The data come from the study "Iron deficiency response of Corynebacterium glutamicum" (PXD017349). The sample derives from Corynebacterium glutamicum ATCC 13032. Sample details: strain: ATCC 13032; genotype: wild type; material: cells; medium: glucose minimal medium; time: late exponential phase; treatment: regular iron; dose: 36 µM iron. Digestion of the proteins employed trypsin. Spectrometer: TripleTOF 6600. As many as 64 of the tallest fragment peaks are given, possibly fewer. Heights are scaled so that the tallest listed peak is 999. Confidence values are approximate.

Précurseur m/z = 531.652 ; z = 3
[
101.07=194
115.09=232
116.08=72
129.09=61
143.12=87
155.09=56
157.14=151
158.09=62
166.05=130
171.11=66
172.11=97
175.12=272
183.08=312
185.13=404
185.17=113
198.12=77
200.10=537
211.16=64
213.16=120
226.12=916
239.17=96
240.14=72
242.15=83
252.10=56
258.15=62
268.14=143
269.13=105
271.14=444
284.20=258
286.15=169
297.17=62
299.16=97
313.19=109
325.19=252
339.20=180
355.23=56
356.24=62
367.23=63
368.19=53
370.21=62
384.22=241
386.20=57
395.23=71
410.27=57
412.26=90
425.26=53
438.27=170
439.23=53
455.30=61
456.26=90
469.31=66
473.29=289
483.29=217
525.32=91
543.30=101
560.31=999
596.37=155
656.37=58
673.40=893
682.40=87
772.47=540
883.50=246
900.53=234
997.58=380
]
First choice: AQALVLPQVLSGLQR
Match probability: 99%
Close rivals: none close
PTMs: none
Calculated monoisotopic mass: 1591.9410 Da
Cleavages seen: 11 of 14
Protein: Pantothenate synthetase (panC, Q9X713)
Residues: 197-211
Organism: Corynebacterium glutamicum
Neutral mass: 1591.934 Da
Peak annotations:
101.07 → imm. Q
158.09 → y1-NH3+
175.12 → y1+
183.08 → b2-NH3+
185.13 → int. AL
185.17 → int. LV-CO
198.12 → int. PQ-CO
200.10 → b2+
213.16 → int. LV
226.12 → int. PQ
242.15 → int. LQ
258.15 → int. LSG
271.14 → b3+
284.20 → int. ALV
286.15 → y2-NH3+
313.19 → int. QAL
325.19 → int. PQV
339.20 → int. LPQ
384.22 → b4+
386.20 → int. SGLQ
412.26 → int. QALV
438.27 → int. VLPQ
455.30 → a5+
456.26 → y4-NH3+
473.29 → y4+
483.29 → b5+
543.30 → y5-NH3+
560.31 → y5+
596.37 → b6+
656.37 → y6-NH3+
673.40 → y6+
772.47 → y7+
883.50 → y8-NH3+
900.53 → y8+
997.58 → y9+